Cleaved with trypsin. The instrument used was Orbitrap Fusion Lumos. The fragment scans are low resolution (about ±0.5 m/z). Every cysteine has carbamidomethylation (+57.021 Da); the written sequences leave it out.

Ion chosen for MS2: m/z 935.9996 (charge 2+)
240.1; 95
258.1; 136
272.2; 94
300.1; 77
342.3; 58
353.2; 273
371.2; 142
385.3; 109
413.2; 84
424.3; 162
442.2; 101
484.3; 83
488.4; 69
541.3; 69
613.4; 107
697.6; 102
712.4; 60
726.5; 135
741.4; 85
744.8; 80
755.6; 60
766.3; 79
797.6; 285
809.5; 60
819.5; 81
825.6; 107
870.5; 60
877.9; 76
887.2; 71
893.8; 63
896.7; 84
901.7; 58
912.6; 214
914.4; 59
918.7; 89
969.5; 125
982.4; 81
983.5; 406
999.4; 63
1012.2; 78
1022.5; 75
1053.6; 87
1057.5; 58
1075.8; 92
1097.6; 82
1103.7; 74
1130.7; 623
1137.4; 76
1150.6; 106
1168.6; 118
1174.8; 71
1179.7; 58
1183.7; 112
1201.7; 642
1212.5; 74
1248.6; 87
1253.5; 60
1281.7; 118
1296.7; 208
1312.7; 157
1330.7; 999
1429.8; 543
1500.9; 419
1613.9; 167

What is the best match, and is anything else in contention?
EQLAVEAFADALEVIPR, secure, 99%

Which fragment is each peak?
m/z 240.1: b2-H2O
m/z 258.1: b2
m/z 272.2: y2
m/z 353.2: b3-H2O
m/z 371.2: b3
m/z 385.3: y3
m/z 424.3: b4-H2O
m/z 442.2: b4
m/z 484.3: y4
m/z 541.3: b5
m/z 613.4: y5
m/z 726.5: y6
m/z 741.4: b7
m/z 797.6: y7
m/z 870.5: b8-H2O
m/z 912.6: y8
m/z 983.5: y9
m/z 1057.5: b10-NH3
m/z 1130.7: y10
m/z 1183.7: y11-H2O
m/z 1201.7: y11
m/z 1312.7: y12-H2O
m/z 1330.7: y12
m/z 1429.8: y13
m/z 1500.9: y14
m/z 1613.9: y15

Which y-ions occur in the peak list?
y2, y3, y4, y5, y6, y7, y8, y9, y10, y11, y12, y13, y14 and y15.